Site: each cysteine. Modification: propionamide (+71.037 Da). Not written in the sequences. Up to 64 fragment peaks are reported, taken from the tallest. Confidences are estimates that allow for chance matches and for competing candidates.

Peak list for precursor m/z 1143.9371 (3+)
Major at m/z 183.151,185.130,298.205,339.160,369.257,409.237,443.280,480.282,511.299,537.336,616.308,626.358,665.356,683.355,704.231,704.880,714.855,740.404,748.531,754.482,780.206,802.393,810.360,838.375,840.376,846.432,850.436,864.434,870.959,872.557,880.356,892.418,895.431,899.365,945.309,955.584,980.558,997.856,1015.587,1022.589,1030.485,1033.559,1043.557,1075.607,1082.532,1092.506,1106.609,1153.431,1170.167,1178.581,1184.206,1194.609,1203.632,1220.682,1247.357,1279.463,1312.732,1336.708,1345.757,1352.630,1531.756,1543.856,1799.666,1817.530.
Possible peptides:
  AILAGQEPDPTTGAVVVPISLATTFLQDSPGVHK (prob. 0.60)
Peak labels: y5 (537.336) | y9 (980.558) | y12^2 (665.356) | b2 (185.130) | b3 (298.205) | b4 (369.257) | b7 (683.355) | b9 (895.431) | b12 (1194.609) | y8-NH3 (850.436)

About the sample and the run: Experimental condition: organism: Acanthamoeba castellanii; material: trophozoite cells; method: SDS-PAGE gel bands, nanoESI LC-MS/MS. Peptides were generated by digestion with trypsin.